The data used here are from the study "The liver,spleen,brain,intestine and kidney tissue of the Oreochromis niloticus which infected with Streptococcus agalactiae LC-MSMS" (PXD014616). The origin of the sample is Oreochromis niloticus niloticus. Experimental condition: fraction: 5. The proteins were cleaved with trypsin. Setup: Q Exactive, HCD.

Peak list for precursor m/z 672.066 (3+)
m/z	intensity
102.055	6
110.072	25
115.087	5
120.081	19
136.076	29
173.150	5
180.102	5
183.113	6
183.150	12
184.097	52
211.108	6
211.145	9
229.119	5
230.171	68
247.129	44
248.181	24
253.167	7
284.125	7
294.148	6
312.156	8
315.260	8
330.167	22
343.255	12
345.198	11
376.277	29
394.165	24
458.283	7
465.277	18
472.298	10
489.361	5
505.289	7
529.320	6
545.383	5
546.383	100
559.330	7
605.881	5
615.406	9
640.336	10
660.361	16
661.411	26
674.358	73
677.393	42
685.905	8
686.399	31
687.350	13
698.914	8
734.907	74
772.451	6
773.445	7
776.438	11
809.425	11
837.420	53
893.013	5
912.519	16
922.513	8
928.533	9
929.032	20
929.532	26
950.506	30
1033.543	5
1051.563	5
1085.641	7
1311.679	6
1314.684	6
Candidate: [+229.1629]-LEGMLRPLVDN[+0.9840]GLK[+229.1629] [99%]
Modifications: a TMT 6/10/11-plex tag on the N-terminus, deamidation on N11 and a TMT 6/10/11-plex tag on K14; Elemental formula: C84[13C]8H158N20[15N]2O25S; Calculated monoisotopic mass: 2013.1698 Da; Intensity explained: 40%; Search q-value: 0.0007
Fragment ions: 546.38 [y3]; 734.91 [b11++]; 230.17 [tag ion]; 677.39 [b10++]; 376.28 [y1]; 661.41 [y4]; 465.28 [b6++]; 912.52 [b6-NH3]; 660.36 [b4]; 343.26 [b1]; 776.44 [y5]; 472.30 [b2]; 315.26 [a1]; 1085.64 [y8]; 773.45 [b5]; 505.29 [b7-NH3++]; 529.32 [b3]; 102.06 [imm E]; 489.36 [y2]